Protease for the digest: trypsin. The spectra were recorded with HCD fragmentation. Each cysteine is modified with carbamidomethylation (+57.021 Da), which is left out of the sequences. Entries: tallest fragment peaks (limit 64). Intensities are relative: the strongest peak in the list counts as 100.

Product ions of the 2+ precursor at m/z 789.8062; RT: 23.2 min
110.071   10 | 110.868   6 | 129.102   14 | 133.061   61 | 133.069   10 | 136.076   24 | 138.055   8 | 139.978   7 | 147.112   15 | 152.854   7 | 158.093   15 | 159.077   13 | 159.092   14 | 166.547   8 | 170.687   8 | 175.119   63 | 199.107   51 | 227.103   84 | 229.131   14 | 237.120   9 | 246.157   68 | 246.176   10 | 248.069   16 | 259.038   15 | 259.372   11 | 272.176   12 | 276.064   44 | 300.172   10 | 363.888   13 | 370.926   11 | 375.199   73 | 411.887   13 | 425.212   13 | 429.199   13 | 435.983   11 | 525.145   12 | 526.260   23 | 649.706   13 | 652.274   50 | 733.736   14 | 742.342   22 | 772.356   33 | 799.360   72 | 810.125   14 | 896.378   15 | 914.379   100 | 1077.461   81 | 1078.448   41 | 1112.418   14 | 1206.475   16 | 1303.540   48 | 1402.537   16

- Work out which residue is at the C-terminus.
  Arginine, symbol R.

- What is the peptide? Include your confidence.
  DCPEYN[+0.9840]GSETSYR (high)

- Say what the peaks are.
  136.076 -> Y immonium, 158.093 -> y1-17, 175.119 -> y1, 199.107 -> internal PE-28, 227.103 -> internal PE, 248.069 -> a2, 276.064 -> b2, 425.212 -> y3, 526.260 -> y4, 652.274 -> y11^2, 742.342 -> y6, 799.360 -> y7, 896.378 -> y8-18, 914.379 -> y8, 1077.461 -> y9, 1206.475 -> y10, 1303.540 -> y11

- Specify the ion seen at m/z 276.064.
  At m/z 276.064 the ion is b2, which denotes the first 2 residues (DC), charge 1+.